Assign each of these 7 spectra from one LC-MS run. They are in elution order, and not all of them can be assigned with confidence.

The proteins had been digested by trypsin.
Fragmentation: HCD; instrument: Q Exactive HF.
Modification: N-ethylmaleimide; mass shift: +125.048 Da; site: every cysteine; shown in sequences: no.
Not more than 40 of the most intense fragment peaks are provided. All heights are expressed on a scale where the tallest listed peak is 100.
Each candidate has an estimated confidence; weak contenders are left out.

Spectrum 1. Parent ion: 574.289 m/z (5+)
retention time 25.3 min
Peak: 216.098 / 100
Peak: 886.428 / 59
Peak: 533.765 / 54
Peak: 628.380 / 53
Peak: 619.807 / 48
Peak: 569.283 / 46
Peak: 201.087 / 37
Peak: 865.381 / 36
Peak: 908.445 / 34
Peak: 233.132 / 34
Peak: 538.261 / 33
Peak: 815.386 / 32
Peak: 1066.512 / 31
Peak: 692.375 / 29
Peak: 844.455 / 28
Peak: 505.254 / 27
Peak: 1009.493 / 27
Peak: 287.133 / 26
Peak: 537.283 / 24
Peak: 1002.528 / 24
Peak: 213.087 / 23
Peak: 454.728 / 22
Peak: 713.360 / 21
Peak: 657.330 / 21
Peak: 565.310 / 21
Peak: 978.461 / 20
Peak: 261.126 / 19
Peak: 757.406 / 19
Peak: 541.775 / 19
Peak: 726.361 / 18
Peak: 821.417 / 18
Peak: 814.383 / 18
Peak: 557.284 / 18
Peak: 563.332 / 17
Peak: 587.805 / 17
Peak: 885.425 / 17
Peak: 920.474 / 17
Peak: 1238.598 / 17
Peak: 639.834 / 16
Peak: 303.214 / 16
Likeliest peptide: SQAETGEIKGHYLNVTAGTSEEM(+15.99)LKR picked at isotope +2, probability 0.90
Share of listed intensity explained: 64% | Order not fixed by the main ion series: S1-Q2, E4-L13, N14-V15, M23-L24, K25-R26
Assignments: [(303.214, "y2"), (563.332, "y4"), (692.375, "y5"), (821.417, "y6"), (908.445, "y7"), (454.728, "y7++"), (1009.493, "y8"), (505.254, "y8++"), (1066.512, "y9"), (533.765, "y9++"), (569.283, "y10++"), (1238.598, "y11"), (619.807, "y11++"), (726.361, "y13++"), (216.098, "b2"), (287.133, "b3"), (628.380, "y5-CH4SO"), (844.455, "y7-CH4SO"), (537.283, "y10-CH4SO++"), (587.805, "y11-CH4SO++"), (201.087, "int. AE"), (233.132, "int. M(+15.99)L-CO"), (261.126, "int. M(+15.99)L")]

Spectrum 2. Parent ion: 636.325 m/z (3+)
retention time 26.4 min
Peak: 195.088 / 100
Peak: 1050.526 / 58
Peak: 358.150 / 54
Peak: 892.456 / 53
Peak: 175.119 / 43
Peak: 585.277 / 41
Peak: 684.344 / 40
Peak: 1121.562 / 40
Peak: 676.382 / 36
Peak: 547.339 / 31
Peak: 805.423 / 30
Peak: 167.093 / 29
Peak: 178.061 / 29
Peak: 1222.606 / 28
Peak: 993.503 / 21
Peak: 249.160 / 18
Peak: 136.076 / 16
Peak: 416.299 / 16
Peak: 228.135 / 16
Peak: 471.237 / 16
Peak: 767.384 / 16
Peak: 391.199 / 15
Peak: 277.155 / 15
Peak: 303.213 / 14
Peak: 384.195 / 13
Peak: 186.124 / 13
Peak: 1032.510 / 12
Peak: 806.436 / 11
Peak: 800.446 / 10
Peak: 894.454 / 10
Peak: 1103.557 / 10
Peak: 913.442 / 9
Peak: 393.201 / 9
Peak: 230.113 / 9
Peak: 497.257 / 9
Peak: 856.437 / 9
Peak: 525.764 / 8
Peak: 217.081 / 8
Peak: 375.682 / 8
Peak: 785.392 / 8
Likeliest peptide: GHYLNVTAGTSEEMLKR picked at isotope +1, probability 0.99
Share of listed intensity explained: 90% | Order not fixed by the main ion series: G1-H2
Assignments: [(175.119, "y1"), (303.213, "y2"), (416.299, "y3"), (547.339, "y4"), (676.382, "y5"), (805.423, "y6"), (892.456, "y7"), (993.503, "y8"), (497.257, "y8++"), (1050.526, "y9"), (525.764, "y9++"), (1121.562, "y10"), (1222.606, "y11"), (195.088, "b2"), (358.150, "b3"), (471.237, "b4"), (585.277, "b5"), (684.344, "b6"), (785.392, "b7"), (393.201, "b7++"), (856.437, "b8"), (1032.510, "y9-H2O"), (1103.557, "y10-H2O"), (767.384, "b7-H2O"), (384.195, "b7-H2O++"), (167.093, "a2"), (217.081, "int. SE"), (228.135, "int. LN"), (230.113, "int. TAG"), (249.160, "int. YL-CO"), (277.155, "int. YL"), (391.199, "int. YLN"), (136.076, "immonium Y")]

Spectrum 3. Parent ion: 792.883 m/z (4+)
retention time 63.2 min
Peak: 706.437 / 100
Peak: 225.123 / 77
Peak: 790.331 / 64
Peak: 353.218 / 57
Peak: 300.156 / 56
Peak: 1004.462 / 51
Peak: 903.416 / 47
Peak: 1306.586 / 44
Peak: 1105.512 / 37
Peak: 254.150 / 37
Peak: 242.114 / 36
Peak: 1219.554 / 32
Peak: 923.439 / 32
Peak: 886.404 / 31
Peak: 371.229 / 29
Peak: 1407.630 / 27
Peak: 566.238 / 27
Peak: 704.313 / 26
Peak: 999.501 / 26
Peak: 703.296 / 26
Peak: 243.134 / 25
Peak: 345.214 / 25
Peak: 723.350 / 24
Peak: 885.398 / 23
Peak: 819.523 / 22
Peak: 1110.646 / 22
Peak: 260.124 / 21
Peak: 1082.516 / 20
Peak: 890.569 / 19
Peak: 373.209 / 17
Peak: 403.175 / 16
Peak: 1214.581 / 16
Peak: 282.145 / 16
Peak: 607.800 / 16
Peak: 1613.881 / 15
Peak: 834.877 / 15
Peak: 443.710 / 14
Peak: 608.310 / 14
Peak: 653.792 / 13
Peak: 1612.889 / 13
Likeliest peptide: ELGVPIIM(+15.99)HDYLTGGFTSNTTLSHYCR picked at isotope +2, probability 0.98
Share of listed intensity explained: 58% | Order not fixed by the main ion series: E1-L2, P5-L12, G14-F16, C26-R27
Assignments: [(403.175, "y2"), (566.238, "y3"), (703.296, "y4"), (790.331, "y5"), (903.416, "y6"), (1004.462, "y7"), (1105.512, "y8"), (1219.554, "y9"), (1306.586, "y10"), (653.792, "y10++"), (1407.630, "y11"), (704.313, "y11++"), (834.877, "y14++"), (885.398, "y15++"), (923.439, "y23+++"), (243.134, "b2"), (300.156, "b3"), (225.123, "b2-H2O"), (282.145, "b3-H2O"), (254.150, "int. GVP"), (723.350, "int. PIIM(+15.99)HD")]

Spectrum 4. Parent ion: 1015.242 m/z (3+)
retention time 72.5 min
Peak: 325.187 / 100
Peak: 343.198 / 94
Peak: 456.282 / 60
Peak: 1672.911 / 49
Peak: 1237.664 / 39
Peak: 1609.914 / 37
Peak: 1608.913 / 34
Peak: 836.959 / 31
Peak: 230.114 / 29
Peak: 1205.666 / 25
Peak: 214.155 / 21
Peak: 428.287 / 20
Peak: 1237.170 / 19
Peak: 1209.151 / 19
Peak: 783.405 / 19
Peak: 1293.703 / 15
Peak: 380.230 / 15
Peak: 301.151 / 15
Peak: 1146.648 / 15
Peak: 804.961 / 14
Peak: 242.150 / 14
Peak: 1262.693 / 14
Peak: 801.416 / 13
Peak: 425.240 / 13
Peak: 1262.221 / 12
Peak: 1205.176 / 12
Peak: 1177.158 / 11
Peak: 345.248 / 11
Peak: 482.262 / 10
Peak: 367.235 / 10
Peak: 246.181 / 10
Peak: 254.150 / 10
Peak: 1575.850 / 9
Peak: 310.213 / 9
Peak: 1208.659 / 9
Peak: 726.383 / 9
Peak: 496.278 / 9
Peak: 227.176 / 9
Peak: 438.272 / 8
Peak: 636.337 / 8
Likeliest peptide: ITQIIGPVLDATFPPGKM(+15.99)PNIYNSLVVK picked at isotope +2, probability 0.80; ITQIIGPVLDATFPP(+15.99)GKMPNIYNSLVVK picked at isotope +2, probability 0.05
The site of the modification is ambiguous.
Assignments, assuming the first: [(246.181, "y2"), (345.248, "y3"), (1146.648, "y10"), (1293.703, "y11"), (1575.850, "y14"), (1672.911, "y15"), (836.959, "y15++"), (1208.659, "y22++"), (1237.170, "y23++"), (343.198, "b3"), (456.282, "b4"), (1608.913, "y15-CH4SO"), (804.961, "y15-CH4SO++"), (325.187, "b3-H2O"), (438.272, "b4-H2O"), (1205.666, "b12-NH3"), (428.287, "a4"), (214.155, "int. QI-CO"), (227.176, "int. II"), (230.114, "int. TQ"), (242.150, "int. QI"), (254.150, "int. GPV"), (310.213, "int. PVL"), (367.235, "int. IGPV"), (380.230, "int. PPGK"), (425.240, "int. PVLD"), (496.278, "int. PVLDA"), (1209.151, "y22++ isotope"), (1237.664, "y23++ isotope"), (1609.914, "y15-CH4SO isotope")]

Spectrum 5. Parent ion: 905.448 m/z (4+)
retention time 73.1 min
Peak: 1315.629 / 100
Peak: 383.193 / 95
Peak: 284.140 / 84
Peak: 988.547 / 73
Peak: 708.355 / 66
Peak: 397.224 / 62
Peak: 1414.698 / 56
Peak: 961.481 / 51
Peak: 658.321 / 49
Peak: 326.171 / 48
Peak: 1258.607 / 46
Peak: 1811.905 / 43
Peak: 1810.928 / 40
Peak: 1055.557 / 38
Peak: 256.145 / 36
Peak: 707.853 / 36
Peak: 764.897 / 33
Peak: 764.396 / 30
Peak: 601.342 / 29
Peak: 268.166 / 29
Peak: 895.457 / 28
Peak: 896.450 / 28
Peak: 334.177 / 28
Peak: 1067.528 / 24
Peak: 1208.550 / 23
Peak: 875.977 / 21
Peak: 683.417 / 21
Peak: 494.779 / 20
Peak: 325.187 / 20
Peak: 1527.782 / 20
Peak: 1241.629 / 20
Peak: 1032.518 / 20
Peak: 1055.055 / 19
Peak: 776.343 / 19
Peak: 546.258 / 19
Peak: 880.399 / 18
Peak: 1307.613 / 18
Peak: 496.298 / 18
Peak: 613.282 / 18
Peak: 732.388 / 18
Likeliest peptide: GIYPAVDPLDSTSTM(+15.99)LQPWIVGPEHYETAQGVK picked at isotope +3, probability 0.80; GIYPAVDPLDSTSTM(+15.99)LQ(+0.98)PWIVGPEHYETAQGVK picked at isotope +2, probability 0.05
A deamidated peptide is hard to tell from a heavier isotope of the unmodified one.
Assignments, assuming the first: [(732.388, "y7"), (895.457, "y8"), (1032.518, "y9"), (1258.607, "y11"), (1315.629, "y12"), (658.321, "y12++"), (1414.698, "y13"), (707.853, "y13++"), (1527.782, "y14"), (764.396, "y14++"), (1810.928, "y16"), (334.177, "b3"), (961.481, "y17-NH3++"), (268.166, "int. PAV"), (326.171, "int. DPL"), (383.193, "int. PAVD"), (397.224, "int. PWI"), (708.355, "y13++ isotope"), (764.897, "y14++ isotope")]

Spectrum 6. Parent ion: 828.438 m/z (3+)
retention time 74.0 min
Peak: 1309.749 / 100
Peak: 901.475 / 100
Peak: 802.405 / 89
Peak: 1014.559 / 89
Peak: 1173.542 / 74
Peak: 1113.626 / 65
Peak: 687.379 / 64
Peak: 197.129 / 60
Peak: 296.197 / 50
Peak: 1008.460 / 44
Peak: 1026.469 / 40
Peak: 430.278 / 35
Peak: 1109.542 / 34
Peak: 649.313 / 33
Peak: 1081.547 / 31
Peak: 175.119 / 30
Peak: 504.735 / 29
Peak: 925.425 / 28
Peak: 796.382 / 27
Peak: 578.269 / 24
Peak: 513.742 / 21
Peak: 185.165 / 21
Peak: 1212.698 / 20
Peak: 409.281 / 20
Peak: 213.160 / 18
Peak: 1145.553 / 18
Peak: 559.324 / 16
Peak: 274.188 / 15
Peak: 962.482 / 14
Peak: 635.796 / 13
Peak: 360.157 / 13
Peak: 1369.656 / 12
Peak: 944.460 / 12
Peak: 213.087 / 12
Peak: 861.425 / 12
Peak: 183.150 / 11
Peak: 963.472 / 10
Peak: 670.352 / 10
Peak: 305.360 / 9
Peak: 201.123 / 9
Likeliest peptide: RM(+15.99)PTFFETFPVVLVDQEGVVR picked at isotope +1, probability 0.98
Share of listed intensity explained: 92% | Order not fixed by the main ion series: R1-F5, G18-V19
Assignments: [(175.119, "y1"), (274.188, "y2"), (430.278, "y4"), (559.324, "y5"), (687.379, "y6"), (802.405, "y7"), (901.475, "y8"), (1014.559, "y9"), (1113.626, "y10"), (1212.698, "y11"), (1309.749, "y12"), (649.313, "b5"), (796.382, "b6"), (925.425, "b7"), (1026.469, "b8"), (513.742, "b8++"), (1173.542, "b9"), (635.796, "b10++"), (1369.656, "b11"), (962.482, "b16++"), (670.352, "y6-NH3"), (861.425, "b7-CH4SO"), (1008.460, "b8-H2O"), (504.735, "b8-H2O++"), (1109.542, "b9-CH4SO"), (578.269, "b9-H2O++"), (1145.553, "a9"), (185.165, "int. VL-CO"), (197.129, "int. PV"), (213.160, "int. VL"), (296.197, "int. PVV"), (409.281, "int. PVVL")]

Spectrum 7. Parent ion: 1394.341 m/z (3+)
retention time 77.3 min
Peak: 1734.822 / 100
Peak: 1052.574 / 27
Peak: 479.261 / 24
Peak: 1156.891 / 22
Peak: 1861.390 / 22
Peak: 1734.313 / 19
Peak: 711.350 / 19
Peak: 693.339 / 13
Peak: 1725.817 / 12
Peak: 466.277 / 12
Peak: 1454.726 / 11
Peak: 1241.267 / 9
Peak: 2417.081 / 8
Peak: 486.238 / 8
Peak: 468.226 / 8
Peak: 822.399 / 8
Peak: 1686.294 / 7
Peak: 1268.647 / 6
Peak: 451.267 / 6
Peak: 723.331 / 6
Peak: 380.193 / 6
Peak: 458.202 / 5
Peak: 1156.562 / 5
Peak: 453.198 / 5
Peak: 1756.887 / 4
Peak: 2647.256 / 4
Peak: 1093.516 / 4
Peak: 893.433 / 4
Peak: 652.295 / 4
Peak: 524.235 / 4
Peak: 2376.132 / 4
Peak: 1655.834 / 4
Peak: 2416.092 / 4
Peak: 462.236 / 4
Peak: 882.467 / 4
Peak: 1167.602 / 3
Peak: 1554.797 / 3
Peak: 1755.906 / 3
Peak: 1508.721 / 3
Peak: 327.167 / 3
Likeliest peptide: MTPQPGVPPEEAGAAVAAESSTGTWTTVWTDGLTSLDRYK picked at isotope +3, probability 0.60
Assignments: [(466.277, "y3"), (882.467, "y7"), (1052.574, "y9"), (1167.602, "y10"), (1268.647, "y11"), (1454.726, "y12"), (1755.906, "y15"), (458.202, "b4"), (711.350, "b7"), (1725.817, "y33-NH3++"), (693.339, "b7-H2O"), (327.167, "int. TPQ"), (380.193, "int. PQPG"), (453.198, "int. PPEE"), (479.261, "int. PQPGV"), (524.235, "int. PPEEA")]